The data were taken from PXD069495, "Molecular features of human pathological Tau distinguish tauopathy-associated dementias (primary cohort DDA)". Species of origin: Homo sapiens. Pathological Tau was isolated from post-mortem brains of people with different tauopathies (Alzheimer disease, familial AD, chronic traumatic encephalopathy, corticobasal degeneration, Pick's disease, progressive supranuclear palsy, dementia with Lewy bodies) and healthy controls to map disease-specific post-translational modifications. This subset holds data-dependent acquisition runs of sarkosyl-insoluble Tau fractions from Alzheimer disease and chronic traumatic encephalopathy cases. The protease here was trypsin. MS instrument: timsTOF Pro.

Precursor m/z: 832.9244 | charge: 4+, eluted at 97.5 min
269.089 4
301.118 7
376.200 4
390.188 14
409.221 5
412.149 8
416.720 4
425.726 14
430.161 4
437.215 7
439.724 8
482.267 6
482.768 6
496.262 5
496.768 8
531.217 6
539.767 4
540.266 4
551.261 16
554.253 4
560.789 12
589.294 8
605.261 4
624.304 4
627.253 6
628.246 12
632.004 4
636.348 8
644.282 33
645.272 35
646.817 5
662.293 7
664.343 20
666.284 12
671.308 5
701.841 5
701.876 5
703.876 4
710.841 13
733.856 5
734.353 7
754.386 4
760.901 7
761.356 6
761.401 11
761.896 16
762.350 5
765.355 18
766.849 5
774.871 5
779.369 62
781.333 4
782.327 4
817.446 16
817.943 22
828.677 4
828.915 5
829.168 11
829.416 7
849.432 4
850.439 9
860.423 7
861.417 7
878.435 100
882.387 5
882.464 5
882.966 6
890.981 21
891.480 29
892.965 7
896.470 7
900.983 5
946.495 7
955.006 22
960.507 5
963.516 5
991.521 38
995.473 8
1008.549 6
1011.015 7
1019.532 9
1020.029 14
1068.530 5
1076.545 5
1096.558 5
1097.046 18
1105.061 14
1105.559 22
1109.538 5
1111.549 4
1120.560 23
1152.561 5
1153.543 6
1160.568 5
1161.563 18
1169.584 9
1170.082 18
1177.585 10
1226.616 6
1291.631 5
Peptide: IAGAIGPC(pam)VSLNVKGPC(pam)VSENELGVGGTSQW(ox)K
Assignment confidence: 20%
Competing matches: IAGAIGPC(pam)VSLNVKGPC(pam)VSENEGLVGGTSQW(ox)K (5%); something else (75%)
Precursor neutral mass: 3327.668 Da
What each peak is for the leading candidate: y_7++ at 390.188; y_8++ at 439.724; y_11++ at 589.294; y_13-H2O++ at 701.841; y_13++ at 710.841; b_8 at 754.386; y_7-H2O at 761.356; y_7-NH3 at 762.350; y_7 at 779.369; prec-NH3++++ at 828.677; y_8-H2O at 860.423; y_8-NH3 at 861.417; y_8 at 878.435; y_16-NH3++ at 882.387; b_19-NH3++ at 946.495; b_19++ at 955.006; b_20-NH3++ at 1011.015; b_20++ at 1019.532; b_20++ 13C at 1020.029; b_21++ at 1076.545; y_11-NH3 at 1160.568; y_11 at 1177.585; y_12 at 1291.631